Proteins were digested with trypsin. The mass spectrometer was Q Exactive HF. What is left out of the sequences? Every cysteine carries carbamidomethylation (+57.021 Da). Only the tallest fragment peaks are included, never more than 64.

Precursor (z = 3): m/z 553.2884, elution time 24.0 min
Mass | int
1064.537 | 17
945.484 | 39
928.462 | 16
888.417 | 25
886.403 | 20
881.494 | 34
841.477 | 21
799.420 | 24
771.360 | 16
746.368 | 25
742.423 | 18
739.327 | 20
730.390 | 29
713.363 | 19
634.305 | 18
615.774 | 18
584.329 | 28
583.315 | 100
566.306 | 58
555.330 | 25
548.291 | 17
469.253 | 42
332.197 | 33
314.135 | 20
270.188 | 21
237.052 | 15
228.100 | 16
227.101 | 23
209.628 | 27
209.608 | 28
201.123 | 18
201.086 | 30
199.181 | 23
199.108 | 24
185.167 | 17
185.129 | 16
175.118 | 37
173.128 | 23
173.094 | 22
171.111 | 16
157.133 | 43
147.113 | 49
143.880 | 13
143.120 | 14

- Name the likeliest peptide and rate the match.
  RLPSEFSQFPHGQK
Assignment confidence: high
Competing matches: none

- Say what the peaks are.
  147.113 is y1 | 332.197 is y3 | 469.253 is y4 | 566.306 is y5 | 713.363 is y6 | 928.462 is y8 | 270.188 is b2 | 583.315 is b5 | 730.390 is b6 | 945.484 is b8 | 175.118 is b3-H2O++ | 799.420 is b7-H2O | 314.135 is internal PSE

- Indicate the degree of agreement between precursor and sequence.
  Referenced to the computed m/z of 553.2864, the error is +3.7 ppm.

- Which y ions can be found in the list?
  y1, y3, y4, y5, y6 and y8.